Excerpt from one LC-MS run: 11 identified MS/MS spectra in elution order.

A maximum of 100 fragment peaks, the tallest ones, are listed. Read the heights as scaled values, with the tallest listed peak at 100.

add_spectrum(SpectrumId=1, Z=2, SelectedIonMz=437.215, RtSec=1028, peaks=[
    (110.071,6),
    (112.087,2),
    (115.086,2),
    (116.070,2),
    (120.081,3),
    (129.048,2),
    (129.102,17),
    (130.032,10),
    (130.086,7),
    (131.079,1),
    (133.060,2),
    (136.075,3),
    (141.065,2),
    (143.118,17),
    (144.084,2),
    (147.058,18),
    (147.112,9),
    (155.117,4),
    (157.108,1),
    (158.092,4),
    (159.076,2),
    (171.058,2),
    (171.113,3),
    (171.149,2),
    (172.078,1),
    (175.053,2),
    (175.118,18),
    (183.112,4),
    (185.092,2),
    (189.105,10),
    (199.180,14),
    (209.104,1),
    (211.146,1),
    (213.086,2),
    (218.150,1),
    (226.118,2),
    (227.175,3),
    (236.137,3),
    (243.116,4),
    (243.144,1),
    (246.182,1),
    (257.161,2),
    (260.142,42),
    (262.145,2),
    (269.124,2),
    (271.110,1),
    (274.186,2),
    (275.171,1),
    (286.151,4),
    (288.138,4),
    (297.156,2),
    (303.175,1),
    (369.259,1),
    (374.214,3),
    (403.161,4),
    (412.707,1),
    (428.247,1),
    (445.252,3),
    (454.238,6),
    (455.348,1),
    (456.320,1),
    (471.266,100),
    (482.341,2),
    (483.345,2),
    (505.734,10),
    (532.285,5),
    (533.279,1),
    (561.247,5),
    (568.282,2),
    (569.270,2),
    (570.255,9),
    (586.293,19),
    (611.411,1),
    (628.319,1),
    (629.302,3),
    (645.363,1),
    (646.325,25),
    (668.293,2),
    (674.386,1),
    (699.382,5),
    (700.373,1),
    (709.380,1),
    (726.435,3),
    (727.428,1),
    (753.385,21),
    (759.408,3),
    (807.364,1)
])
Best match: C[+71.0371]LDPAQR 0.90
Peak labels:
  471.266 y4
  260.142 a2
  586.293 y5
  175.118 y1
  147.058 a1
  454.238 y4-NH3
  699.382 y6
  403.161 b3
  158.092 y1-NH3
  288.138 b2
  286.151 y2-NH3
  374.214 y3
  236.137 y4^2
  297.156 internal-PAQ
  185.092 internal-DP-CO
  112.087 imm. R-NH3
  568.282 y5-H2O
  213.086 internal-DP
  569.270 y5-NH3
  157.108 y1-H2O
  303.175 y2
Apparently also in the isolation window: LINSGGGVR, 2+, precursor 436.75. Ions: b2 227.175, y2 274.186, b4 428.247, y5 445.252, y6 532.285, y7 646.325, y8 759.408

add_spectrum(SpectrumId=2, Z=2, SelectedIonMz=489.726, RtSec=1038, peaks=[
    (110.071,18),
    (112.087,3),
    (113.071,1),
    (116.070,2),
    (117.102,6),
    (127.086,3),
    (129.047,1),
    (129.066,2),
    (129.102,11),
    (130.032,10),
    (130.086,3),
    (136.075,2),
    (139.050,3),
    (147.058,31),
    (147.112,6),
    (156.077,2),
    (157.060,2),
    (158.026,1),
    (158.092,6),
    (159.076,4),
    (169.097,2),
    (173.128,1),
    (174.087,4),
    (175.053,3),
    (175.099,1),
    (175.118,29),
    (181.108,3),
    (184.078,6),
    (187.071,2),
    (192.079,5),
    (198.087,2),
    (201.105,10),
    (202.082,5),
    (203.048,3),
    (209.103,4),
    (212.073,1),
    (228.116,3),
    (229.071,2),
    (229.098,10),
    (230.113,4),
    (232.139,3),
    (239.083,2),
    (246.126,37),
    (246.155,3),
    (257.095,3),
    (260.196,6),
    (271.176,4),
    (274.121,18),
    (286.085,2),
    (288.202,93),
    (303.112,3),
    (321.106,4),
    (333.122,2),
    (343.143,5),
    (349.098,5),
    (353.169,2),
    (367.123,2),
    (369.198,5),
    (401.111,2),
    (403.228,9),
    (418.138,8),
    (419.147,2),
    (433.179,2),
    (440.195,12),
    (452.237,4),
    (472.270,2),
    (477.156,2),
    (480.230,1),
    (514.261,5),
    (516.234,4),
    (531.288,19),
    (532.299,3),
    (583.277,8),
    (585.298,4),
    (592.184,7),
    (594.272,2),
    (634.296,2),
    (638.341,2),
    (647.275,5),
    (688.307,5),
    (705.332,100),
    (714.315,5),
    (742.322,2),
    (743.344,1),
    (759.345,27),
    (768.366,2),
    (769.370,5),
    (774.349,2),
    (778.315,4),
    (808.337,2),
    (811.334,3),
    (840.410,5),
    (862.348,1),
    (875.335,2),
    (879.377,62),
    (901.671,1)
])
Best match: VC[+71.0371]C[+71.0371]QDIR 0.90
Peak labels:
  705.332 y5
  288.202 y2
  879.377 y6
  246.126 a2
  175.118 y1
  531.288 y4
  274.121 b2
  440.195 y6^2
  403.228 y3
  418.138 internal-C[+71.0371]QD
  592.184 internal-C[+71.0371]C[+71.0371]QD
  158.092 y1-NH3
  349.098 internal-C[+71.0371]C[+71.0371]
  514.261 y4-NH3
  688.307 y5-NH3
  321.106 internal-C[+71.0371]C[+71.0371]-CO
  271.176 y2-NH3
  303.112 internal-C[+71.0371]Q
  112.087 imm. R-NH3
  353.169 y5^2
  477.156 internal-C[+71.0371]C[+71.0371]Q
  862.348 y6-NH3

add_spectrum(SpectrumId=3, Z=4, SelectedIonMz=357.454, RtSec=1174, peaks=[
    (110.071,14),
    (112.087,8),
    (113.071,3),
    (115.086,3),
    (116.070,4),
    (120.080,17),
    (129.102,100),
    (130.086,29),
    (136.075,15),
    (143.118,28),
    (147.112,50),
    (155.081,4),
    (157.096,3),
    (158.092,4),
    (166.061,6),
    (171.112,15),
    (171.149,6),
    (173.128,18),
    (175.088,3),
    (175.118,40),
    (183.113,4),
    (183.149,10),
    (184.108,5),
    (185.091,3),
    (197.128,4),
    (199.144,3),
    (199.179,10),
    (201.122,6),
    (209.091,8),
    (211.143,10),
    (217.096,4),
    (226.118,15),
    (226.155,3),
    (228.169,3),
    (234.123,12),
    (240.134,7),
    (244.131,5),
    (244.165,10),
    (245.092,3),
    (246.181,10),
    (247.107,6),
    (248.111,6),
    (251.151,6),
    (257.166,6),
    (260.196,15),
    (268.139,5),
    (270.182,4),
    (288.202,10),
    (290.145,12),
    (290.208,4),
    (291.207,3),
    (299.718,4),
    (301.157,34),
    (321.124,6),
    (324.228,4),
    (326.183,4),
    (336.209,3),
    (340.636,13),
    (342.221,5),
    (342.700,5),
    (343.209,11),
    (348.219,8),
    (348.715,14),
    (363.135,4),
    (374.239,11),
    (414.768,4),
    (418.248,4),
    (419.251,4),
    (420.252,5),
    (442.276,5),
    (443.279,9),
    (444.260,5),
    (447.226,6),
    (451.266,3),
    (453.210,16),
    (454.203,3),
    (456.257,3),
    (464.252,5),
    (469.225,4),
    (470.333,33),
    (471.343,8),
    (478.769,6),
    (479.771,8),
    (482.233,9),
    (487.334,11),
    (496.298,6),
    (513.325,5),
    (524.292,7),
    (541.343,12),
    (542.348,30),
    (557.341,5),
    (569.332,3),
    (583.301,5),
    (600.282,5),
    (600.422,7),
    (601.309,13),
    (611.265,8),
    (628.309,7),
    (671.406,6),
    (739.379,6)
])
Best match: QRVDEKPSLGAVK 0.99
Peak labels:
  129.102 y1-H2O
  147.112 y1
  130.086 y1-NH3
  374.239 y4
  246.181 y2
  244.165 y5^2
  482.233 b4-NH3
  112.087 imm. R-NH3
  628.309 b5
  739.379 b6-NH3
  671.406 y7
  268.139 b2-NH3
  184.108 b3-NH3^2
  456.257 y9-NH3^2
  336.209 y7^2
  228.169 y2-H2O

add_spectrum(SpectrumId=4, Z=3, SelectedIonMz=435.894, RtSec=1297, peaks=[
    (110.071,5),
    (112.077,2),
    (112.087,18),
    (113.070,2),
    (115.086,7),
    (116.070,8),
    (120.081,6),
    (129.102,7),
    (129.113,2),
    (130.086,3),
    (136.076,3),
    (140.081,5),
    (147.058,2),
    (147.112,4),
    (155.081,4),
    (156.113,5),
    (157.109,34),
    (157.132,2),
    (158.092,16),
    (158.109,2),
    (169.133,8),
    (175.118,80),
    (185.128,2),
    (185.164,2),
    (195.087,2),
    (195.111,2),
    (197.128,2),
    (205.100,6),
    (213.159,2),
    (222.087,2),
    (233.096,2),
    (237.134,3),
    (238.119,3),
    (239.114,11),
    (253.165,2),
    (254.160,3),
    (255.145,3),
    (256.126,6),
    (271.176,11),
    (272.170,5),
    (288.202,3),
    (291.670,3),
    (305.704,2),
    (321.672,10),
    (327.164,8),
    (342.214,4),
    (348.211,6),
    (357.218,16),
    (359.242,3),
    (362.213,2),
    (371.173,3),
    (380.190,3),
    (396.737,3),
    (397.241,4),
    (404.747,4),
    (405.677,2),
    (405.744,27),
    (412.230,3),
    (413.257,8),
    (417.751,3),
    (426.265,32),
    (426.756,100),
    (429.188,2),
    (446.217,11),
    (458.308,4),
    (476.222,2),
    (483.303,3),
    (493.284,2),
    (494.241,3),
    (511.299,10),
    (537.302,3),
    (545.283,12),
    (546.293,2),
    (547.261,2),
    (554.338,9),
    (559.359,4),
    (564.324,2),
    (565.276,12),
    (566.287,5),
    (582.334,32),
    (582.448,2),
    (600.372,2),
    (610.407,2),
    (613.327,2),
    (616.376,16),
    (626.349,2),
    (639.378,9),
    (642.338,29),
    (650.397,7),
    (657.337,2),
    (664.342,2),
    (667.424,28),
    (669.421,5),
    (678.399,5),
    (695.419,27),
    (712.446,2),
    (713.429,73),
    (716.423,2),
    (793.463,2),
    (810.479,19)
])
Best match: THPSAAVPVC[+71.0371]PR 0.90
Peak labels:
  175.118 y1
  157.109 y1-H2O
  642.338 y5
  112.087 imm. R-NH3
  158.092 y1-NH3
  565.276 b6
  545.283 y4
  239.114 b2
  446.217 y3
  321.672 y5^2
  327.164 internal-PSAA
  566.287 b11^2
  110.071 imm. H
  272.170 y2
  494.241 b5
  255.145 y2-NH3
  371.173 internal-PVC[+71.0371]
  254.160 y2-H2O
  664.342 b7
  547.261 b6-H2O
  429.188 y3-NH3
  476.222 b5-H2O
  129.113 imm. R

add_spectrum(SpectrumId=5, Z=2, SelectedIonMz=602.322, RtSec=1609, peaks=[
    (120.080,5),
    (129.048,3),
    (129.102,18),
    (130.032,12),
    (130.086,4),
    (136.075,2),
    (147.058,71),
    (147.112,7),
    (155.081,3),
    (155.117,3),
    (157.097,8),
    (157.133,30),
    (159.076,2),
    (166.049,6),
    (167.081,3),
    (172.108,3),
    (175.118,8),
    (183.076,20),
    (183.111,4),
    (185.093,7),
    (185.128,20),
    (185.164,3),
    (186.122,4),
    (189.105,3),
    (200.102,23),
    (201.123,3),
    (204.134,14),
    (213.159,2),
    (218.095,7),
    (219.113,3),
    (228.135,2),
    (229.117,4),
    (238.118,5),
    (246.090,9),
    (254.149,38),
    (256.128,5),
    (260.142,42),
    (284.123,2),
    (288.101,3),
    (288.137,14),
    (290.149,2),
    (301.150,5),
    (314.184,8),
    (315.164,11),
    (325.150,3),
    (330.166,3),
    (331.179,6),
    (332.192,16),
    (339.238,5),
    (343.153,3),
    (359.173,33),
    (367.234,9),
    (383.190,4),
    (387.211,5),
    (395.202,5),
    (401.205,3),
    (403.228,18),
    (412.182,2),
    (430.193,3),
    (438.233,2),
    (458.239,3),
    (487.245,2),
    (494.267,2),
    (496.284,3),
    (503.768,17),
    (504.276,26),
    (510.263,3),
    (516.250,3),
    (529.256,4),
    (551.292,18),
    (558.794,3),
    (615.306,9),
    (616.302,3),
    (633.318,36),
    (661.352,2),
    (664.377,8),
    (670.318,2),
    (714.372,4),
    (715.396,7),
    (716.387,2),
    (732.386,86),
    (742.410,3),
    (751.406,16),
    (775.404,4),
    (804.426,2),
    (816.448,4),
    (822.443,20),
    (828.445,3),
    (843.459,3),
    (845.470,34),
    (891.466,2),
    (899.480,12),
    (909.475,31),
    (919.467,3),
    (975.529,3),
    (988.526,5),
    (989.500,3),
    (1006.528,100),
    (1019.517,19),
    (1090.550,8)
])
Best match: LAC[+71.0371]IVETAQGK 0.90
Peak labels:
  732.386 y7
  633.318 y6
  845.470 y8
  359.173 b3
  157.133 a2
  504.276 y5
  185.128 b2
  1019.517 y9
  129.102 y1-H2O
  403.228 y4
  332.192 y3
  204.134 y2
  315.164 y3-NH3
  615.306 y6-H2O
  1090.550 y10
  314.184 y3-H2O
  147.112 y1
  331.179 a3
  301.150 internal-TAQ
  186.122 y2-H2O
  714.372 y7-H2O
  130.086 y1-NH3
  330.166 internal-VET
  510.263 y9^2
  430.193 internal-ETAQ
  458.239 internal-AC[+71.0371]IV
  828.445 y8-NH3
  516.250 internal-C[+71.0371]IVE
  487.245 y5-NH3
Apparently also in the isolation window: AQPSASLGVGYR, 2+, precursor 603.32. Ions: y1 175.118, b2 200.102, y3 395.202, y4 494.267, y5 551.292, y6 664.377, y7 751.406, y8 822.443, y9 909.475, y10 1006.528

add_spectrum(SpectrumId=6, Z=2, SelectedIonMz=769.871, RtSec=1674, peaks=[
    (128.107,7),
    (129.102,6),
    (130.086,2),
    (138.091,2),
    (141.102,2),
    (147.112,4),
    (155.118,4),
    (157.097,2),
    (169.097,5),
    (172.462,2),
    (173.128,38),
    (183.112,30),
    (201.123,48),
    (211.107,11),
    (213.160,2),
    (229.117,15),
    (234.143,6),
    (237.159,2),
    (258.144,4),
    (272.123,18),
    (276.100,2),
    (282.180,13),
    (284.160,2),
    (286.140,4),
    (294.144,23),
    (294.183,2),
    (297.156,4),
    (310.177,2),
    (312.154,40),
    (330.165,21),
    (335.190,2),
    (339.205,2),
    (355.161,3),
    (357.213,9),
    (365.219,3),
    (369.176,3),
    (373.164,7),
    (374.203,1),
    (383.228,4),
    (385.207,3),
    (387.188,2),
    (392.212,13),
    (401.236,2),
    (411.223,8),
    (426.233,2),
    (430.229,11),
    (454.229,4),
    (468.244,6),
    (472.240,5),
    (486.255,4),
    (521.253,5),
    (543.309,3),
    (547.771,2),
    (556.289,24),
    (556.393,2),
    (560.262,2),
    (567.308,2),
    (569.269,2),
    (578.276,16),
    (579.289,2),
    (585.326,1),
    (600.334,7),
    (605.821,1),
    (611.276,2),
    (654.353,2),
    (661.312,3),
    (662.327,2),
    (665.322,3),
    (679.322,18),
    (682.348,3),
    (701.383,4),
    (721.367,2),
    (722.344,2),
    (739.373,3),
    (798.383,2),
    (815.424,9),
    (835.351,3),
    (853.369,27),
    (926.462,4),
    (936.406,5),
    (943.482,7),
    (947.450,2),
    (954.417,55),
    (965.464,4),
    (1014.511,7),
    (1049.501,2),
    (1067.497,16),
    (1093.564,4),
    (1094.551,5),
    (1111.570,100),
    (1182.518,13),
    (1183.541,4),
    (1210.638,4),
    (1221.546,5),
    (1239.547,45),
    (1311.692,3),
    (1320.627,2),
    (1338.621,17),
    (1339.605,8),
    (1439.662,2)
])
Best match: VTVGDITC[+71.0371]TGEGTSK 0.90
Peak labels:
  954.417 y9
  201.123 b2
  1239.547 y12
  312.154 internal-DIT-H2O
  173.128 a2
  183.112 b2-H2O
  853.369 y8
  330.165 internal-DIT
  679.322 y7
  272.123 internal-VGD
  1338.621 y13
  1067.497 y10
  578.276 y6
  229.117 internal-DI
  392.212 y4
  1182.518 y11
  282.180 b3-H2O
  357.213 b4
  129.102 y1-H2O
  234.143 y2
  472.240 b5
  936.406 y9-H2O
  1221.546 y12-H2O
  521.253 y5
  258.144 internal-TVG
  454.229 b5-H2O
  147.112 y1
  286.140 internal-GDI
  835.351 y8-H2O
  385.207 internal-VGDI
  661.312 y7-H2O
  335.190 y3
  157.097 internal-VG
  387.188 internal-GDIT
  130.086 y1-NH3
  1439.662 y14
  276.100 internal-TC[+71.0371]
  339.205 b4-H2O
  567.308 b6-H2O
  611.276 y12-H2O^2
  560.262 y6-H2O
  374.203 y4-H2O
  585.326 b6

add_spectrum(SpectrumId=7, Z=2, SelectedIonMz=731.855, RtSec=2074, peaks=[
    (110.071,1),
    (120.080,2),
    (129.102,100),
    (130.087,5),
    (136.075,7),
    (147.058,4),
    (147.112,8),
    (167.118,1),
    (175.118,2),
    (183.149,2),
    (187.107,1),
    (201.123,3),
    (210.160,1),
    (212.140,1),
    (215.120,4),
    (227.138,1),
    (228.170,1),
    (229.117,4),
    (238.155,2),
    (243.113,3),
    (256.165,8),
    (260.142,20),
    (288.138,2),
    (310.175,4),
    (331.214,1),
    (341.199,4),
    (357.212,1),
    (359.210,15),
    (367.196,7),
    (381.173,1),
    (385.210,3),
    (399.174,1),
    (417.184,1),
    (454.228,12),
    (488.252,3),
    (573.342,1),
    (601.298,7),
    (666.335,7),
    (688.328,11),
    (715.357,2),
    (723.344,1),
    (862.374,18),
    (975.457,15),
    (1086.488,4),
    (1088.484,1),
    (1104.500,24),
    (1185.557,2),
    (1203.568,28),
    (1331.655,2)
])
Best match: MKVELC[+71.0371]SFSGYK 0.90
Peak labels:
  129.102 y1-H2O
  1203.568 y10
  1104.500 y9
  260.142 b2
  862.374 y7
  359.210 b3
  975.457 y8
  454.228 y4
  688.328 y6
  147.112 y1
  666.335 y11^2
  136.075 imm. Y
  367.196 y3
  601.298 y5
  130.087 y1-NH3
  341.199 b3-H2O
  310.175 y2
  229.117 internal-VE
  1086.488 y9-H2O
  243.113 b2-NH3
  488.252 b4
  201.123 internal-VE-CO
  120.080 imm. F
  1331.655 y11
  288.138 internal-LC[+71.0371]
  1185.557 y10-H2O
  357.212 internal-KVE
  723.344 prec-NH3^2
  331.214 a3
  228.170 internal-KV

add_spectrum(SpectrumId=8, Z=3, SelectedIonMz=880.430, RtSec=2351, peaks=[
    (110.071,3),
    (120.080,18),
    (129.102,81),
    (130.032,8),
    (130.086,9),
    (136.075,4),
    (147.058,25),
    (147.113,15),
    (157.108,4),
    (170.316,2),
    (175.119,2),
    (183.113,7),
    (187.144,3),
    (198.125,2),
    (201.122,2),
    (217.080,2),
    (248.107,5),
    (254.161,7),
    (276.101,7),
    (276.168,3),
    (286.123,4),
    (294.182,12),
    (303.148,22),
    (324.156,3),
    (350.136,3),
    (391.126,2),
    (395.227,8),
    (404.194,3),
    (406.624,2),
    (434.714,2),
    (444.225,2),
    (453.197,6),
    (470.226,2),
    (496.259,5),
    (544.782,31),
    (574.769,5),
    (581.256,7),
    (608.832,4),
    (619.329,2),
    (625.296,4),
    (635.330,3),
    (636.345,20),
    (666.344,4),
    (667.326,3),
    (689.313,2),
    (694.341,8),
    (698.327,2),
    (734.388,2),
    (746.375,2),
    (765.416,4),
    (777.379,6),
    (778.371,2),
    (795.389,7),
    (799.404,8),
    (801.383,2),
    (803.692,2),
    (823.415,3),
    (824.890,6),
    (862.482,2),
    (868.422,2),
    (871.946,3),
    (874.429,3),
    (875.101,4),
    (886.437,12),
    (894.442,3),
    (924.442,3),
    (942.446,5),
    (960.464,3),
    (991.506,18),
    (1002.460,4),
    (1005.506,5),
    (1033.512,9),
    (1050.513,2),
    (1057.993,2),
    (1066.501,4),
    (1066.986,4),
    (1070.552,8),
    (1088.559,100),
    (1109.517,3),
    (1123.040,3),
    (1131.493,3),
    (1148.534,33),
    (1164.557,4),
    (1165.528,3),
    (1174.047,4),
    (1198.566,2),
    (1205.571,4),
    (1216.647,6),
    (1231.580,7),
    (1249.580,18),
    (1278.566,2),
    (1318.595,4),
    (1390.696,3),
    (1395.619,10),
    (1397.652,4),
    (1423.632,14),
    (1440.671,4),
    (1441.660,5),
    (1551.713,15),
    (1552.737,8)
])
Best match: RPPGLDYSFDTC[+71.0371]KPPEEQLTFK 0.90
Peak labels:
  1088.559 y9
  129.102 y1-H2O
  1148.534 b10
  544.782 y9^2
  303.148 internal-C[+71.0371]K
  636.345 b6
  1249.580 b11
  991.506 y8
  120.080 imm. F
  147.113 y1
  1551.713 b13
  1423.632 b12
  886.437 b8
  294.182 y2
  130.086 y1-NH3
  1033.512 b9
  1070.552 y9-H2O
  799.404 b7
  694.341 internal-PPEEQL
  395.227 y3
  1231.580 b11-H2O
  795.389 y13-NH3^2
  254.161 b2
  276.101 internal-TC[+71.0371]
  581.256 internal-PPEEQ
  453.197 internal-PPEE
  824.890 b14^2
  1216.647 y10
  496.259 y8^2
  574.769 b10^2
  1005.506 a9
  248.107 internal-TC[+71.0371]-CO
  1002.460 b17^2
  765.416 y6
  136.075 imm. Y
  1066.501 b18^2
  608.832 y10^2
  1164.557 b20-H2O^2
  625.296 b11^2
  404.194 internal-TC[+71.0371]K
  1131.493 b10-NH3
  324.156 internal-PPE
  276.168 y2-H2O
  1123.040 b19^2
  874.429 prec-H2O^3
  1390.696 y11
  350.136 internal-SFD
  894.442 y7
  746.375 y12^2
  868.422 b8-H2O
  619.329 b6-NH3
  391.126 internal-DTC[+71.0371]
  217.080 internal-DT
  434.714 b8-H2O^2

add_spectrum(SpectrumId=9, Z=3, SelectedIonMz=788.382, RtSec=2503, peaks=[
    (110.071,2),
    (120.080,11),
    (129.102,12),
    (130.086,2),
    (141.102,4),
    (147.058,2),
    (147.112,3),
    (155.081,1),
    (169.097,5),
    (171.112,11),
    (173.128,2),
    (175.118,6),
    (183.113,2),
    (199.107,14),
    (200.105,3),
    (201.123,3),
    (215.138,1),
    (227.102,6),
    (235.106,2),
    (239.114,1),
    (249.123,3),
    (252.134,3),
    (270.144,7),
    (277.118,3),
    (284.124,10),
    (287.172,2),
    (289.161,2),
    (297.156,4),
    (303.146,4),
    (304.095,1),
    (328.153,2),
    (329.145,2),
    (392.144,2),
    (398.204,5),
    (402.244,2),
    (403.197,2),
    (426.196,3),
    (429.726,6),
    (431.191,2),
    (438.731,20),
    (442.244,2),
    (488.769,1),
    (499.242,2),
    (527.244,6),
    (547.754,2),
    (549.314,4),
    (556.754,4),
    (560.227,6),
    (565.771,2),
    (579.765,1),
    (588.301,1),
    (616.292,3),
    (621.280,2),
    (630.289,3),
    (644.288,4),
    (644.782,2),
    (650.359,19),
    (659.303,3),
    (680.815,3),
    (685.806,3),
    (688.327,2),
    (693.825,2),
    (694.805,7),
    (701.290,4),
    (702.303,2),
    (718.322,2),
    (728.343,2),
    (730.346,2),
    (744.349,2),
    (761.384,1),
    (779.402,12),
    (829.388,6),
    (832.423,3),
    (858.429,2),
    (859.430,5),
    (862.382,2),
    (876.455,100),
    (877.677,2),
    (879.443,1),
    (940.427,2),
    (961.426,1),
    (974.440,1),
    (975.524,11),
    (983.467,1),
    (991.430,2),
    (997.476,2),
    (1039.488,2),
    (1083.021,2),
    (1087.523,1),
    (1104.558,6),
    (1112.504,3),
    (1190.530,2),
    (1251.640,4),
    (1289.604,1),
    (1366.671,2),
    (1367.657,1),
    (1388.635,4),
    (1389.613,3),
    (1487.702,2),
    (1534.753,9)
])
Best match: TPAQEC[+71.0371]KPADFEVPETFLNR 0.90
Peak labels:
  876.455 y7
  438.731 y7^2
  650.359 y5
  199.107 b2
  779.402 y6
  171.112 a2
  975.524 y8
  120.080 imm. F
  284.124 internal-PAD
  1534.753 y13
  694.805 b12^2
  270.144 b3
  227.102 internal-PE
  1104.558 y9
  175.118 y1
  527.244 b5
  429.726 y7-H2O^2
  829.388 b7
  859.430 y7-NH3
  398.204 b4
  169.097 internal-PA
  549.314 y4
  297.156 internal-PAQ
  701.290 b6
  556.754 b10^2
  1251.640 y10
  303.146 internal-C[+71.0371]K
  141.102 internal-PA-CO
  685.806 b12-H2O^2
  630.289 b11^2
  277.118 internal-FE
  252.134 b3-H2O
  1112.504 b10
  659.303 internal-PADFEV
  426.196 internal-PAQE
  249.123 internal-TF
  499.242 b9^2
  328.153 internal-PET
  402.244 y3
  728.343 internal-PAQEC[+71.0371]K
  329.145 internal-AQE
  547.754 b10-H2O^2
  621.280 b11-H2O^2
  1083.021 y18^2
  392.144 internal-DFE
  1366.671 y11
  431.191 internal-PADF
  997.476 b9
  744.349 b13^2
  289.161 y2
  761.384 y6-H2O
  588.301 internal-PETFL
  304.095 internal-EC[+71.0371]
  983.467 y16^2

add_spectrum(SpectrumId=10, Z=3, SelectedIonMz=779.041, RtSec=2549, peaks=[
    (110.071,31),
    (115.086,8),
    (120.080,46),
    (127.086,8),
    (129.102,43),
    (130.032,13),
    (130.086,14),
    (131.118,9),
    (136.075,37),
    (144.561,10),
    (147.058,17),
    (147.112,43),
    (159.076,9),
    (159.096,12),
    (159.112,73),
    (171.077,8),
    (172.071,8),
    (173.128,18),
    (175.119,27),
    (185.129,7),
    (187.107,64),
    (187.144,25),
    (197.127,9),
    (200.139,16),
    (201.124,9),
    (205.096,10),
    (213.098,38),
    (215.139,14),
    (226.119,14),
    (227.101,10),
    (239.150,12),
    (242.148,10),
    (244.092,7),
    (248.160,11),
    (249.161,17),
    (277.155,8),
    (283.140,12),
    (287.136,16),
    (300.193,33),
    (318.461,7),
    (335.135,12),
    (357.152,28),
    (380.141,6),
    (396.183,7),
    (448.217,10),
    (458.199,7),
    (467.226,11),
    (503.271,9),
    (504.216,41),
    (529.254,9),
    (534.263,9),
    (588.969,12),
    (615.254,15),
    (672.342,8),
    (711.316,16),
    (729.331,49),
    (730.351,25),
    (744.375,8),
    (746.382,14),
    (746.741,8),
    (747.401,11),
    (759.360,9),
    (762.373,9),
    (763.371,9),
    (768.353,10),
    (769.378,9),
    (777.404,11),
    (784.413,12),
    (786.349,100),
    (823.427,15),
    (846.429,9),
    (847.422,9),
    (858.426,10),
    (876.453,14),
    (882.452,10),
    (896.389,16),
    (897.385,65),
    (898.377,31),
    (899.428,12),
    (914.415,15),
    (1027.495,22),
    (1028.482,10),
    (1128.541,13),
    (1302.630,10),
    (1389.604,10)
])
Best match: SVLYGNLGAASC[+71.0371]TLQGPQFGSHG 0.90
Peak labels:
  786.349 y8
  159.112 a2
  897.385 y9-NH3
  187.107 b2
  729.331 y7
  120.080 imm. F
  504.216 y5
  213.098 y2
  136.075 imm. Y
  300.193 b3
  110.071 imm. H
  357.152 y4
  187.144 internal-TL-CO
  1027.495 y10
  249.161 internal-LY-CO
  287.136 internal-GAAS
  711.316 y7-H2O
  615.254 y6-NH3
  914.415 y9
  226.119 internal-PQ
  215.139 internal-TL
  1128.541 y11
  335.135 internal-YGN
  283.140 internal-QGP
  899.428 y18-H2O^2
  747.401 b7
  448.217 internal-LYGN
  858.426 b9-NH3
  242.148 internal-LQ
  205.096 internal-FG
  159.076 internal-AS
  197.127 internal-TL-H2O
  277.155 internal-LY
  172.071 internal-GN

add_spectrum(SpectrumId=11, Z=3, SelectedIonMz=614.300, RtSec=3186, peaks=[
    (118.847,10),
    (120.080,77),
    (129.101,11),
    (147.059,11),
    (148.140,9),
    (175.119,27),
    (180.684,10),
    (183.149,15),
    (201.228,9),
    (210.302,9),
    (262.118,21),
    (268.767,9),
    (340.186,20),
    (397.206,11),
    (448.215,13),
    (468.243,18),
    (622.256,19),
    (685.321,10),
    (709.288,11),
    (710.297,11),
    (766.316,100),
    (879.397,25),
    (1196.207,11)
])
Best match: FNPIETFLLGSC[+71.0371]ASDR 0.90
Peak labels:
  766.316 y7
  120.080 imm. F
  175.119 y1
  879.397 y8
  262.118 b2
  340.186 internal-PIE
  622.256 y5
  448.215 y4
  709.288 y6
  685.321 y12^2

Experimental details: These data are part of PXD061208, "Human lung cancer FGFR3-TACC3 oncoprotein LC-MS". The analysed material came from Homo sapiens. Recorded for this sample: strain: A549; material: cell lysate immunoprecipitate; genotype: FGFR3 overexpression; extract: anti-FLAG immunoprecipitation. Proteolysis: trypsin. Fragmentation by HCD; spectra measured on Orbitrap Exploris 480.